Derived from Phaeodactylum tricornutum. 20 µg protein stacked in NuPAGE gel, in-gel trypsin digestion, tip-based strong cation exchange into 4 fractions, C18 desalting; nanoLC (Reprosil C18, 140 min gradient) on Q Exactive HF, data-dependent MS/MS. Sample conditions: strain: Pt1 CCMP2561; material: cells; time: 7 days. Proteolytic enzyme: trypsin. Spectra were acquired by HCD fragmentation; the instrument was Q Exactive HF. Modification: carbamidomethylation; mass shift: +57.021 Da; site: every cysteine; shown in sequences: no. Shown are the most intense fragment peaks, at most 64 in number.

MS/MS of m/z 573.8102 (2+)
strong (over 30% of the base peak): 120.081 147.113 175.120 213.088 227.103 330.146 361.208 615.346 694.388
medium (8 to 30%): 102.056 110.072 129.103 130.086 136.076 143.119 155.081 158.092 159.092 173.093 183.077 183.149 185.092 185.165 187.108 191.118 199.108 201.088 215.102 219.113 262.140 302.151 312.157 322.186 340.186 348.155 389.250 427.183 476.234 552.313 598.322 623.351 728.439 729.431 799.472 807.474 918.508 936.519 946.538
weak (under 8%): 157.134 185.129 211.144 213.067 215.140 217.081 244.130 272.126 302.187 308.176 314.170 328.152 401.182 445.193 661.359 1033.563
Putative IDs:
1. EAFALPETIR [0.99]
Modifications: none | Molecular formula: C52H83N13O16 | Backbone bonds with an ion: 6 of 9 | From protein: Uncharacterized protein (PHATRDRAFT_45609, B7FY95) | Species: Phaeodactylum tricornutum | Order taken from the database: E1-A2, P6-E7, T8-I9
Fragment matches:
y1 +R: 175.120
y3 +TI: 389.250
y5 +PE: 615.346
y5 2+: 308.176
y6 +L: 728.439
y7 +A: 799.472
y8 +F: 946.538
b2 +EA: 201.088
b3 +F: 348.155
y1-NH3: 158.092
y5-NH3: 598.322
b2-H2O: 183.077
b3-H2O: 330.146
b4-H2O: 401.182
a1: 102.056
a2: 173.093
int(PET): 328.152
immonium F: 120.081
Likely also present: LPEIAATIYR (2+, m/z 573.83): b2 211.144, b3 340.186, y4 552.313, y5 623.351, y6 694.388, y7 807.474, y8 936.519